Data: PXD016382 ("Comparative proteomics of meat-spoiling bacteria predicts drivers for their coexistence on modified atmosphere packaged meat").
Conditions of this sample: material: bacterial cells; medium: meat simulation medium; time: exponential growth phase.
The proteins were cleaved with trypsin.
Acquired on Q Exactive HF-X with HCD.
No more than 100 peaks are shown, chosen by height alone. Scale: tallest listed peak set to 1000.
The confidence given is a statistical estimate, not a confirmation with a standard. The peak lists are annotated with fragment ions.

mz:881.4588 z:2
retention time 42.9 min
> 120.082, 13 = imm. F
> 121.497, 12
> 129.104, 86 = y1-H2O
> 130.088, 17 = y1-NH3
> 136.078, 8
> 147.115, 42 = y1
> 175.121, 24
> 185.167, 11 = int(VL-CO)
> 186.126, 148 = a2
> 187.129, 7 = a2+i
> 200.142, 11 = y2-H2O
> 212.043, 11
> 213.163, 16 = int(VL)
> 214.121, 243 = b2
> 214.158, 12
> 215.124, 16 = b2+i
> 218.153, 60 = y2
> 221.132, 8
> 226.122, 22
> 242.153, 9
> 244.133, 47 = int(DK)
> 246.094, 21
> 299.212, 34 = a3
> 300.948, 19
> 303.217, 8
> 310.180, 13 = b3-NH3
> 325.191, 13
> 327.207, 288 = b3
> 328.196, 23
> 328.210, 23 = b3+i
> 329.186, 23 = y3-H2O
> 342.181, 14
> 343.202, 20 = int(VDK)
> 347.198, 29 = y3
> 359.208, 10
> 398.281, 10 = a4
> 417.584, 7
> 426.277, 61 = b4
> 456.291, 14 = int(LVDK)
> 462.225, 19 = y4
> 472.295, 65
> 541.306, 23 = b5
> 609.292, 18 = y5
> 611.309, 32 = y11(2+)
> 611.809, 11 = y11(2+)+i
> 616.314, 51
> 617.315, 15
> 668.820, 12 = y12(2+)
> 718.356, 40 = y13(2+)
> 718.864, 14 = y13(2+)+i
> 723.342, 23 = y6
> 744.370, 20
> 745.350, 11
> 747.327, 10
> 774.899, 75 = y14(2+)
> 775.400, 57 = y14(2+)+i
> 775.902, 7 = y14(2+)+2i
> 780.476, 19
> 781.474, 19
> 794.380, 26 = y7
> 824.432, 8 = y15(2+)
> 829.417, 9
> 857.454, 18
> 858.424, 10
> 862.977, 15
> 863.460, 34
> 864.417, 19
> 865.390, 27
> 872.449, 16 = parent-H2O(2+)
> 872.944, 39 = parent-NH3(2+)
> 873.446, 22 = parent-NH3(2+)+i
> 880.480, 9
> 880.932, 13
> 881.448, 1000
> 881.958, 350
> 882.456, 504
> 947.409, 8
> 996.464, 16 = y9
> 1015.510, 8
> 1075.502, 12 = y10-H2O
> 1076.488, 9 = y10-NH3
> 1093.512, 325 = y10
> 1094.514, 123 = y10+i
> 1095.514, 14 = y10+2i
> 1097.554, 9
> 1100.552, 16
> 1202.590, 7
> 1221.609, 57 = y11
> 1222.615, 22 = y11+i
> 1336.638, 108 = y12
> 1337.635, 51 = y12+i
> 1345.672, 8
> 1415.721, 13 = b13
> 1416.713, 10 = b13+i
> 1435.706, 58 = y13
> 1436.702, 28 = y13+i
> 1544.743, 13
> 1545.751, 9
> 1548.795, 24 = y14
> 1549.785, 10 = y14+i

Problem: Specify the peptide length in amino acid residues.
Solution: 16 residues.

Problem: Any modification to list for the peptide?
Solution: Negative.

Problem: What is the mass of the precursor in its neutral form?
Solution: In daltons, 1760.903, from (m/z − 1.00728) × 2.

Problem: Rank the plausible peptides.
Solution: NVLVDKPMAANFDEAK
Probability correct: 99%

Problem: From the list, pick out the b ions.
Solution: b2, b3, b4, b5 and b13.